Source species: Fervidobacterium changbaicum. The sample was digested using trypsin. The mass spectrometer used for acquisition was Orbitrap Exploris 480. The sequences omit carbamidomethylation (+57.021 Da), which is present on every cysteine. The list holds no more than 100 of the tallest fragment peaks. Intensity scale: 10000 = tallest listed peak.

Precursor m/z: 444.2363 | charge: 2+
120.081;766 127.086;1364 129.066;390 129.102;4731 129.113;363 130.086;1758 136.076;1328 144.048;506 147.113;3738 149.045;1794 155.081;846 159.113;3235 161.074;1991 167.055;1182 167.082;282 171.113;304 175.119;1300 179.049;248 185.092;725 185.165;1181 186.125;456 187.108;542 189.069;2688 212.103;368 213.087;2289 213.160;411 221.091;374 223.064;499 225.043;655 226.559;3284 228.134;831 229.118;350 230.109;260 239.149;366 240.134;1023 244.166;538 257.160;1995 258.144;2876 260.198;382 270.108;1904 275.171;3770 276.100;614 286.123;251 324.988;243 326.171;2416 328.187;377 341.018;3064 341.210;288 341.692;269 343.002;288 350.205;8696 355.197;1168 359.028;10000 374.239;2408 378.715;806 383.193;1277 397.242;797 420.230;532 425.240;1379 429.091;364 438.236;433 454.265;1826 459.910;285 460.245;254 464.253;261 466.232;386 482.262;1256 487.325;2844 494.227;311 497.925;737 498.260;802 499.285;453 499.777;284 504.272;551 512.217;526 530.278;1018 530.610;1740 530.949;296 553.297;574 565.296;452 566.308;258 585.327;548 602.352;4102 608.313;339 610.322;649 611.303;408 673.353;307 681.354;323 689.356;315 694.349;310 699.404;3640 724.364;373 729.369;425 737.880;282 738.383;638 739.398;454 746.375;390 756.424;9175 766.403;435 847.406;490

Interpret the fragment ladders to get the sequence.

For the precursor at m/z 444.2363 in charge state 2+, the neutral mass is 886.458 Da.

Starting from water plus a proton (19.018), the y series reads from the C-terminus:
y1 147.113: +128.095 = K
y2 275.171: +128.058 = Q
y3 374.239: +99.068 = V
y4 487.325: +113.086 = L/I
y5 602.352: +115.027 = D
y6 699.404: +97.052 = P
y7 756.424: +57.020 = G
Interval from the last y ion to the full peptide (MH+): 131.04 = M

b series read N-terminus first; origin at a proton (1.007):
b2 189.069: +188.062 = a gap (could be G + M, or S + T, in either order)
b3 286.123: +97.054 = P

We match the spectrum to MGPDLVQK, calculated mass 886.458 Da. The mass differences alone cannot distinguish L from I.

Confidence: 0.99
Labelled peaks:
- 129.102: y1-18
- 130.086: y1-17
- 147.113: y1
- 161.074: a2
- 189.069: b2
- 244.166: y4(2+)
- 257.160: y2-18
- 258.144: y2-17
- 270.108: internal-GPD
- 275.171: y2
- 286.123: b3
- 326.171: internal-PDL
- 328.187: internal-DLV
- 341.692: y6-17(2+)
- 350.205: y6(2+)
- 374.239: y3
- 378.715: y7(2+)
- 383.193: internal-GPDL
- 425.240: internal-PDLV
- 487.325: y4
- 553.297: internal-PDLVQ
- 585.327: y5-17
- 602.352: y5
- 699.404: y6
- 739.398: y7-17
- 756.424: y7